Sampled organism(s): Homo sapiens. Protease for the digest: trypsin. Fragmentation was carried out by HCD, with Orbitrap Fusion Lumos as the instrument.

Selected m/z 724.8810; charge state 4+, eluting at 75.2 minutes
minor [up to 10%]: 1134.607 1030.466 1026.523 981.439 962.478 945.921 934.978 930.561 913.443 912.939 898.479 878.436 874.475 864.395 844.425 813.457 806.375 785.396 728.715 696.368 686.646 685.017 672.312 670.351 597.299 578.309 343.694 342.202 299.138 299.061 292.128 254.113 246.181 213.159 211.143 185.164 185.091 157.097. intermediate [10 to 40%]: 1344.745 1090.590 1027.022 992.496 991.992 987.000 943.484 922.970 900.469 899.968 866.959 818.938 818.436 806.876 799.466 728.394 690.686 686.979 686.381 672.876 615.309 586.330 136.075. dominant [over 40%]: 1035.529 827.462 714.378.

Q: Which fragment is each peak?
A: 246.181 y2, 672.312 y5, 785.396 y6, 898.479 y7, 1035.529 y8, 1134.607 y9, 1344.745 y11, 672.876 y11++, 818.436 y13++, 899.968 y14++, 943.484 y15++, 987.000 y16++, 690.686 y17+++, 615.309 b5, 714.378 b6, 827.462 b7, 934.978 y15-NH3++, 1026.523 y17-H2O++, 1027.022 y17-NH3++, 597.299 b5-H2O, 696.368 b6-H2O, 922.970 b16-NH3++, 686.381 a6, 799.466 a7, 157.097 internal PS-CO, 185.091 internal PS, 185.164 internal VL-CO, 211.143 internal LP, 213.159 internal VL, 292.128 internal YQ, 136.075 immonium Y, 818.938 y13++ M+1, 900.469 y14++ M+1

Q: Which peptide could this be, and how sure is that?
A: LRDETVLPSSYYQPLVHLLC(cam)HEVK [very strong]